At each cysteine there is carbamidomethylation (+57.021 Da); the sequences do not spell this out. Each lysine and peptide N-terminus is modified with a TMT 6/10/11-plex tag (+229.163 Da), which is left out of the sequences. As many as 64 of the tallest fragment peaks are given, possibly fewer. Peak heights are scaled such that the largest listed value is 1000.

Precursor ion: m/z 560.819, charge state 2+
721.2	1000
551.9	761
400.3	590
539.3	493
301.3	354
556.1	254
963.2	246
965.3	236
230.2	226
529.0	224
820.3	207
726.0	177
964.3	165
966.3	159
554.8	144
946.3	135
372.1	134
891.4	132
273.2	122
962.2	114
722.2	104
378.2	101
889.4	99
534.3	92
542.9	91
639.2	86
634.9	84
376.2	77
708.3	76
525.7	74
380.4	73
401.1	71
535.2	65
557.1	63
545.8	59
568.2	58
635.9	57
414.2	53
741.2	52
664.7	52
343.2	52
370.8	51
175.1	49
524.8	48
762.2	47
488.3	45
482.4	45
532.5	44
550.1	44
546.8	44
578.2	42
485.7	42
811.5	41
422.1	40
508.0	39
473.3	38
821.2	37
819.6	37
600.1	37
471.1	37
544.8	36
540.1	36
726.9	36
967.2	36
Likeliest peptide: AVPAASYGR [very strong]
Mods: only the fixed ones | Chemical formula: C47[13C]4H82N13[15N]O14 | Intensity explained: 48% | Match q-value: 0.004 | Observed mass: 1119.623 Da | Residues whose order the peaks leave open: P3-A4, S6-Y7
Assigned peaks:
721.2	1000 <y7>
551.9	761 <precursor-H2O^2+>
400.3	590 <b2>
539.3	493 <unknown>
301.3	354 <b1>
556.1	254 <unknown>
963.2	246 <unknown>
965.3	236 <unknown>
230.2	226 <unknown>
529.0	224 <unknown>
820.3	207 <y8>
726.0	177 <unknown>
964.3	165 <unknown>
966.3	159 <unknown>
554.8	144 <unknown>
946.3	135 <b8>
372.1	134 <a2>
891.4	132 <unknown>
273.2	122 <a1>
962.2	114 <unknown>
722.2	104 <y7 isotope>
378.2	101 <y3-NH3>
889.4	99 <b7>
534.3	92 <unknown>
542.9	91 <unknown>
639.2	86 <b5>
634.9	84 <unknown>
376.2	77 <unknown>
708.3	76 <b6-H2O>
525.7	74 <unknown>
380.4	73 <unknown>
401.1	71 <b2 isotope>
535.2	65 <unknown>
557.1	63 <unknown>
545.8	59 <unknown>
568.2	58 <b4>
635.9	57 <unknown>
414.2	53 <unknown>
741.2	52 <unknown>
664.7	52 <unknown>
343.2	52 <unknown>
370.8	51 <unknown>
175.1	49 <y1>
524.8	48 <unknown>
762.2	47 <unknown>
488.3	45 <unknown>
482.4	45 <unknown>
532.5	44 <unknown>
550.1	44 <unknown>
546.8	44 <unknown>
578.2	42 <unknown>
485.7	42 <unknown>
811.5	41 <unknown>
422.1	40 <unknown>
508.0	39 <unknown>
473.3	38 <unknown>
821.2	37 <y8 isotope>
819.6	37 <unknown>
600.1	37 <unknown>
471.1	37 <unknown>
544.8	36 <unknown>
540.1	36 <unknown>
726.9	36 <unknown>
967.2	36 <unknown>

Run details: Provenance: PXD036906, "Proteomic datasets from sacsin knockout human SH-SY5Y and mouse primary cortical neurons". The sample comes from Mus musculus. Proteins were subjected to digestion with trypsin. The method of fragmentation was CID. Expect fragment mass errors of up to 0.5 m/z.